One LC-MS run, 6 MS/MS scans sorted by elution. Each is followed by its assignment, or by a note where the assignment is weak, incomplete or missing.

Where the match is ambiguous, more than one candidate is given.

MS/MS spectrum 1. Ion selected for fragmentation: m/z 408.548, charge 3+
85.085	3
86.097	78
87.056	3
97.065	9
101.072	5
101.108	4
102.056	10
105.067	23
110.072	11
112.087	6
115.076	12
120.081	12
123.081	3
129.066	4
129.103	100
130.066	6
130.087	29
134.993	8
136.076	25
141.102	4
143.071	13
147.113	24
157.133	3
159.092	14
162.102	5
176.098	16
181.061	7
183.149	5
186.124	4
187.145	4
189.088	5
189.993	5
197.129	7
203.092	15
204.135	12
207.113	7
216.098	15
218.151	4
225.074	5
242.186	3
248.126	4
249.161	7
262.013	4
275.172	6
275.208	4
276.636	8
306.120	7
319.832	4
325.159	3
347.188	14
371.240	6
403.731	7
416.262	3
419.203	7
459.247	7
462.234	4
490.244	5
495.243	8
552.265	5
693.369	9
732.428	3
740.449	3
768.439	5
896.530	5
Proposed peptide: RH(+57.02)SNPLWEK
ID confidence: very weak
Not ruled out: (+57.02)-RHSNPLWEK (very weak)
Precursor neutral mass: 1222.622 Da
Fragment ions, taking the likeliest candidate:
85.085	3	?
86.097	78	imm L/I
87.056	3	imm N
97.065	9	?
101.072	5	?
101.108	4	imm K
102.056	10	imm E
105.067	23	?
110.072	11	imm H
112.087	6	imm R-NH3
115.076	12	?
120.081	12	?
123.081	3	?
129.066	4	?
129.103	100	y1-H2O
130.066	6	?
130.087	29	y1-NH3
134.993	8	?
136.076	25	?
141.102	4	?
143.071	13	?
147.113	24	y1
157.133	3	?
159.092	14	imm W
162.102	5	?
176.098	16	b2 2+
181.061	7	?
183.149	5	?
186.124	4	?
187.145	4	?
189.088	5	?
189.993	5	?
197.129	7	?
203.092	15	?
204.135	12	?
207.113	7	?
216.098	15	?
218.151	4	?
225.074	5	?
242.186	3	?
248.126	4	?
249.161	7	?
262.013	4	?
275.172	6	?
275.208	4	?
276.636	8	b4 2+
306.120	7	?
319.832	4	?
325.159	3	b5 2+
347.188	14	?
371.240	6	?
403.731	7	?
416.262	3	?
419.203	7	?
459.247	7	?
462.234	4	y3
490.244	5	?
495.243	8	?
552.265	5	b4
693.369	9	?
732.428	3	?
740.449	3	?
768.439	5	?
896.530	5	?

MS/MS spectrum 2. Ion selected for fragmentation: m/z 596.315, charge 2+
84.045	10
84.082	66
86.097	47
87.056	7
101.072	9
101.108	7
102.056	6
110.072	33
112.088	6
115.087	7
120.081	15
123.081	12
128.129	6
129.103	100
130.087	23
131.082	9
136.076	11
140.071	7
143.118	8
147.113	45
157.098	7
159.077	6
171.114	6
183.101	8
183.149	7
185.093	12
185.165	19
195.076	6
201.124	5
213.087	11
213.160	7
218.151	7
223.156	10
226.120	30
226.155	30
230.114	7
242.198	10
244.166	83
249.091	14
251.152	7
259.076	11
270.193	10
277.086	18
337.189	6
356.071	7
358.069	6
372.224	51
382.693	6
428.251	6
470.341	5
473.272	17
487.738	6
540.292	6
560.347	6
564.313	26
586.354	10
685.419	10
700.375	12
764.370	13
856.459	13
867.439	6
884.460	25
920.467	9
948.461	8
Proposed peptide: RIPM(+15.99)YSPSPK
ID confidence: moderate
Precursor neutral mass: 1190.615 Da
Fragment ions:
84.045	10	?
84.082	66	imm K-NH3
86.097	47	imm L/I
87.056	7	?
101.072	9	?
101.108	7	imm K
102.056	6	?
110.072	33	?
112.088	6	imm R-NH3
115.087	7	?
120.081	15	?
123.081	12	?
128.129	6	?
129.103	100	y1-H2O
130.087	23	y1-NH3
131.082	9	?
136.076	11	imm Y
140.071	7	?
143.118	8	?
147.113	45	y1
157.098	7	?
159.077	6	?
171.114	6	?
183.101	8	?
183.149	7	?
185.093	12	?
185.165	19	?
195.076	6	?
201.124	5	?
213.087	11	?
213.160	7	?
218.151	7	?
223.156	10	?
226.120	30	?
226.155	30	y2-H2O
230.114	7	?
242.198	10	a2
244.166	83	y2
249.091	14	?
251.152	7	?
259.076	11	?
270.193	10	b2
277.086	18	?
337.189	6	?
356.071	7	?
358.069	6	?
372.224	51	?
382.693	6	b6 2+
428.251	6	y4
470.341	5	?
473.272	17	?
487.738	6	?
540.292	6	?
560.347	6	?
564.313	26	prec-CH4SO 2+
586.354	10	?
685.419	10	?
700.375	12	b6-CH4SO
764.370	13	?
856.459	13	?
867.439	6	?
884.460	25	b8-CH4SO
920.467	9	a8
948.461	8	b8

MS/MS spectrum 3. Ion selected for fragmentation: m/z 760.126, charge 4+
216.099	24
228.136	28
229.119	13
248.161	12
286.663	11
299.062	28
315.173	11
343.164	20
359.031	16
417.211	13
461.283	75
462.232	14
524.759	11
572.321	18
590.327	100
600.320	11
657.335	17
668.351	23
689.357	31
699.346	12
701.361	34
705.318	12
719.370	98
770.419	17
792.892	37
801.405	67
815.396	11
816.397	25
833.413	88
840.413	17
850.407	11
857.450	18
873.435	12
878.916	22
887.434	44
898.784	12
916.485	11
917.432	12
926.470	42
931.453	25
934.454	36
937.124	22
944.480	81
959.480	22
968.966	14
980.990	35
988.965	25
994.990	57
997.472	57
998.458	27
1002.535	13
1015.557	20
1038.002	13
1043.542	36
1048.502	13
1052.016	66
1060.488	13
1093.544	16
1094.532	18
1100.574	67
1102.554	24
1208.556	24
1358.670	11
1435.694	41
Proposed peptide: GGIDSARLSSVGYGDSRPAAANTNEEGRTK via the M+1 peak
ID confidence: very strong
Modifications: none; Elemental formula: C123H202N42O48; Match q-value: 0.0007; Precursor neutral mass: 3036.475 Da (M+1 peak); Stretches of unproven order: G1-I3, S5-R7, G14-D15, S16-R17, P18-A20, G27-R28, T29-K30
Fragment ions:
216.099	24	int. NT
228.136	28	b3
229.119	13	int. ID
248.161	12	y2
286.663	11	y5-H2O 2+
299.062	28	?
315.173	11	?
343.164	20	b4
359.031	16	?
417.211	13	y7 2+
461.283	75	y4
462.232	14	?
524.759	11	y9 2+
572.321	18	y5-H2O
590.327	100	y5
600.320	11	?
657.335	17	b7
668.351	23	?
689.357	31	?
699.346	12	?
701.361	34	y6-H2O
705.318	12	?
719.370	98	y6
770.419	17	b8
792.892	37	y15-NH3 2+
801.405	67	y15 2+
815.396	11	y7-H2O
816.397	25	b25 3+
833.413	88	y7
840.413	17	b9-NH3
850.407	11	y16-NH3 2+
857.450	18	b9
873.435	12	?
878.916	22	y17-NH3 2+
887.434	44	y17 2+
898.784	12	y26 3+
916.485	11	a10
917.432	12	y8-NH3
926.470	42	b10-H2O
931.453	25	?
934.454	36	y8
937.124	22	y27 3+
944.480	81	b10
959.480	22	b20 2+
968.966	14	y18 2+
980.990	35	?
988.965	25	y19-NH3 2+
994.990	57	b21 2+
997.472	57	y19 2+
998.458	27	?
1002.535	13	?
1015.557	20	a11
1038.002	13	y20-H2O 2+
1043.542	36	b11
1048.502	13	y9
1052.016	66	b22 2+
1060.488	13	?
1093.544	16	b23-H2O 2+
1094.532	18	?
1100.574	67	b12
1102.554	24	b23 2+
1208.556	24	?
1358.670	11	y13
1435.694	41	b15

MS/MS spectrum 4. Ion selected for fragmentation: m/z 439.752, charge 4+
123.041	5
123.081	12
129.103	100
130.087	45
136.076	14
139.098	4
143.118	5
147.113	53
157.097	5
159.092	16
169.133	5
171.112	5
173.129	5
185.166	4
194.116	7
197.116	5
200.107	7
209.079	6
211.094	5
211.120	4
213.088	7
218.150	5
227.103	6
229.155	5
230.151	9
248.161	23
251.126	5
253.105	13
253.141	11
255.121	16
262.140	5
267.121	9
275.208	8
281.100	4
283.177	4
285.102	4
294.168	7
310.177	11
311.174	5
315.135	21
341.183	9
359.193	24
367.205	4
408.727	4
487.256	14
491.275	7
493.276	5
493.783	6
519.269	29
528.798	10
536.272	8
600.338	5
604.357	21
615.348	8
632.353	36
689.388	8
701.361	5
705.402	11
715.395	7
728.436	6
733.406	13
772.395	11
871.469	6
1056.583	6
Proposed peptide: KGVSTRADVAAVLGAPDK via the M+1 peak
ID confidence: strong
Modifications: none; Elemental formula: C75H131N23O25; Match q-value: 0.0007; Precursor neutral mass: 1754.979 Da (M+1 peak); Stretches of unproven order: K1-A10, G14-A15
Fragment ions:
123.041	5	?
123.081	12	?
129.103	100	y1-H2O
130.087	45	y1-NH3
136.076	14	?
139.098	4	?
143.118	5	?
147.113	53	y1
157.097	5	?
159.092	16	?
169.133	5	?
171.112	5	?
173.129	5	?
185.166	4	?
194.116	7	?
197.116	5	?
200.107	7	?
209.079	6	?
211.094	5	?
211.120	4	?
213.088	7	?
218.150	5	?
227.103	6	?
229.155	5	?
230.151	9	?
248.161	23	?
251.126	5	?
253.105	13	?
253.141	11	?
255.121	16	?
262.140	5	y2
267.121	9	?
275.208	8	?
281.100	4	?
283.177	4	?
285.102	4	?
294.168	7	?
310.177	11	?
311.174	5	?
315.135	21	?
341.183	9	y3-H2O
359.193	24	y3
367.205	4	?
408.727	4	?
487.256	14	y5
491.275	7	?
493.276	5	b10 2+
493.783	6	?
519.269	29	?
528.798	10	b11 2+
536.272	8	?
600.338	5	y6
604.357	21	?
615.348	8	?
632.353	36	?
689.388	8	?
701.361	5	?
705.402	11	?
715.395	7	?
728.436	6	?
733.406	13	?
772.395	11	?
871.469	6	?
1056.583	6	b11

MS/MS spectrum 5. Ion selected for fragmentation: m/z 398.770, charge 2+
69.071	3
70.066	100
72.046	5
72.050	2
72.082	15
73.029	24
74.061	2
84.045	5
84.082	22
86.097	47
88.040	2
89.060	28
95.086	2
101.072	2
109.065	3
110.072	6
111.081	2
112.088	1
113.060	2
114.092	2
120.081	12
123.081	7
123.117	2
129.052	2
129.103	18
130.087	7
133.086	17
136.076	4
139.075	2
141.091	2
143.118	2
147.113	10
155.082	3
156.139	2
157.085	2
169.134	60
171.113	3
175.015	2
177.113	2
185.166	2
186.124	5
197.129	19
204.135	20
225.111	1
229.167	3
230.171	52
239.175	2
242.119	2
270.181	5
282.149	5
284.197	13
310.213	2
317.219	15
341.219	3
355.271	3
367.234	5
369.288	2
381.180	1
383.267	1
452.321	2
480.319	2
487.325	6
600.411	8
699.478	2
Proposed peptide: PVLGILGK
ID confidence: very strong
Modifications: none; Elemental formula: C38H69N9O9; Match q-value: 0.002; Precursor neutral mass: 795.525 Da; Cleavage: one end was not made by the enzyme; Stretches of unproven order: none
Fragment ions:
69.071	3	?
70.066	100	imm P
72.046	5	?
72.050	2	?
72.082	15	imm V
73.029	24	?
74.061	2	?
84.045	5	?
84.082	22	imm K-NH3
86.097	47	imm L/I
88.040	2	?
89.060	28	?
95.086	2	?
101.072	2	?
109.065	3	?
110.072	6	?
111.081	2	?
112.088	1	?
113.060	2	?
114.092	2	?
120.081	12	?
123.081	7	?
123.117	2	?
129.052	2	?
129.103	18	y1-H2O
130.087	7	y1-NH3
133.086	17	?
136.076	4	?
139.075	2	?
141.091	2	?
143.118	2	int. LG-CO
147.113	10	y1
155.082	3	?
156.139	2	?
157.085	2	?
169.134	60	a2
171.113	3	int. LG
175.015	2	?
177.113	2	?
185.166	2	?
186.124	5	y2-H2O
197.129	19	b2
204.135	20	y2
225.111	1	?
229.167	3	?
230.171	52	?
239.175	2	?
242.119	2	?
270.181	5	int. VLG
282.149	5	?
284.197	13	int. LGI
310.213	2	b3
317.219	15	y3
341.219	3	int. GILG
355.271	3	?
367.234	5	b4
369.288	2	?
381.180	1	?
383.267	1	int. VLGI
452.321	2	a5
480.319	2	b5
487.325	6	y5
600.411	8	y6
699.478	2	y7

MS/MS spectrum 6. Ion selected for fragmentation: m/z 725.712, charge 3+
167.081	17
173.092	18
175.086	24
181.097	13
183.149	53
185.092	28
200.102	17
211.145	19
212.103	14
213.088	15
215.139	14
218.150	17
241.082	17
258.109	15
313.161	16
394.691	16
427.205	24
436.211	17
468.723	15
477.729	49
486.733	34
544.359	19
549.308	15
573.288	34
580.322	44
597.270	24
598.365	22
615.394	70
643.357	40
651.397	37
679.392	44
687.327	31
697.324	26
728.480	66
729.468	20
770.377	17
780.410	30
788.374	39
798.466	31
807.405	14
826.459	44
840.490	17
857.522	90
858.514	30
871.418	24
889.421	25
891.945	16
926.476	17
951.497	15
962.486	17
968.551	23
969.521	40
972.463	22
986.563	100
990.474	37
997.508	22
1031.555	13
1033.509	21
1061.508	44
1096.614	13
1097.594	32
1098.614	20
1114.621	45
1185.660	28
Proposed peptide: (+27.99)-QRLM(+15.99)GGTTTAQEEIARLQK
ID confidence: strong
Modifications: formylation on the N-terminus and oxidation on M4; Elemental formula: C89H155N29O32S; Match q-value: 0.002; Precursor neutral mass: 2174.114 Da; Stretches of unproven order: Q1-R2, L3-M4, R16-K19
Fragment ions:
167.081	17	?
173.092	18	int. TA
175.086	24	?
181.097	13	?
183.149	53	?
185.092	28	?
200.102	17	int. AQ
211.145	19	?
212.103	14	?
213.088	15	?
215.139	14	?
218.150	17	?
241.082	17	?
258.109	15	int. QE
313.161	16	b2
394.691	16	b7 2+
427.205	24	?
436.211	17	b8-H2O 2+
468.723	15	?
477.729	49	?
486.733	34	b9-H2O 2+
544.359	19	y4
549.308	15	y9-NH3 2+
573.288	34	b4
580.322	44	?
597.270	24	?
598.365	22	y5-NH3
615.394	70	y5
643.357	40	?
651.397	37	?
679.392	44	?
687.327	31	b6
697.324	26	?
728.480	66	y6
729.468	20	?
770.377	17	?
780.410	30	?
788.374	39	b7
798.466	31	?
807.405	14	?
826.459	44	?
840.490	17	y7-NH3
857.522	90	y7
858.514	30	?
871.418	24	b8-H2O
889.421	25	b8
891.945	16	?
926.476	17	b9-CH4SO
951.497	15	?
962.486	17	?
968.551	23	y8-H2O
969.521	40	?
972.463	22	b9-H2O
986.563	100	y8
990.474	37	b9
997.508	22	b10-CH4SO
1031.555	13	?
1033.509	21	a10
1061.508	44	b10
1096.614	13	y9-H2O
1097.594	32	y9-NH3
1098.614	20	?
1114.621	45	y9
1185.660	28	y10

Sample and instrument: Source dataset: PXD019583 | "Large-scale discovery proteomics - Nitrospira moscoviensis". Biological source: Nitrospira moscoviensis. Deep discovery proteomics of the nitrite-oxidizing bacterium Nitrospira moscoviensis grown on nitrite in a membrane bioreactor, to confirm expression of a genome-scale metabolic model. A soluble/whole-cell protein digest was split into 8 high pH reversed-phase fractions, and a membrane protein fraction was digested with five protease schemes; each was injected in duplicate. Sample details: strain: M-1; genome: NZ_CP011801.1; material: cells; medium: NOB mineral salts medium with nitrite; setting: membrane bioreactor, steady state; extract: membrane protein fraction (DDM solubilised). Digest: trypsin. Spectrometer: Q Exactive.